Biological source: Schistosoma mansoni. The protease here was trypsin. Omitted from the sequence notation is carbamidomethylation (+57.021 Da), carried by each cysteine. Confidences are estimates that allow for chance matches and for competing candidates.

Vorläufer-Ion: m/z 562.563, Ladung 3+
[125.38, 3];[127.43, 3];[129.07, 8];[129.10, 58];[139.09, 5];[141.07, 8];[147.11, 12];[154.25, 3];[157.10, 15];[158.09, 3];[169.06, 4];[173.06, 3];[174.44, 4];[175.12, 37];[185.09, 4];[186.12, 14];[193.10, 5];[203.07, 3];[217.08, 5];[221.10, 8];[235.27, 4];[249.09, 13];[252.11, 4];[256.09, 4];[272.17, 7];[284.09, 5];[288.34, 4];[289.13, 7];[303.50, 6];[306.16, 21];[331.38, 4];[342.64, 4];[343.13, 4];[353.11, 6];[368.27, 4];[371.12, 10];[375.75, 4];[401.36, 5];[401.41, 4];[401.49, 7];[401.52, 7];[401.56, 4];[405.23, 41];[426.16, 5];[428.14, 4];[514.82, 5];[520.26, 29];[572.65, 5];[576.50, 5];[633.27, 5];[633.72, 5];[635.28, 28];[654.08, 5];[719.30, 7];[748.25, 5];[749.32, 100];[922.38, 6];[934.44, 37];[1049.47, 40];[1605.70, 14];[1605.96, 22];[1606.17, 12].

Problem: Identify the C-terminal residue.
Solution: Arginine, R.

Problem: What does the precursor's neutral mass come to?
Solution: A neutral mass of 1684.667 Da follows from (m/z − 1.00728) × 3.

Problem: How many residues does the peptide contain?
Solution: 15 residues.

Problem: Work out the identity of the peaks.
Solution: y1 +R = 175.12, y2 +M = 306.16, y3 +V = 405.23, y4 +D = 520.26, y5 +D = 635.28, y6 +N = 749.32, y8 +GK = 934.44, y9 +D = 1049.47, y11^2+ +SE = 633.27, y13^2+ +GD = 719.30, b2 +M[Oxidation]T = 249.09, y1-17 = 158.09, y2-17 = 289.13, b2-64 = 185.09, a2 = 221.10, int GD = 173.06, int GK = 186.12, int DS = 203.07, int SE = 217.08

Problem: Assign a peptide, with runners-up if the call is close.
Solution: M[Oxidation]TGDSEDGKNDDVMR
Posterior probability: 99%
Next best: nothing close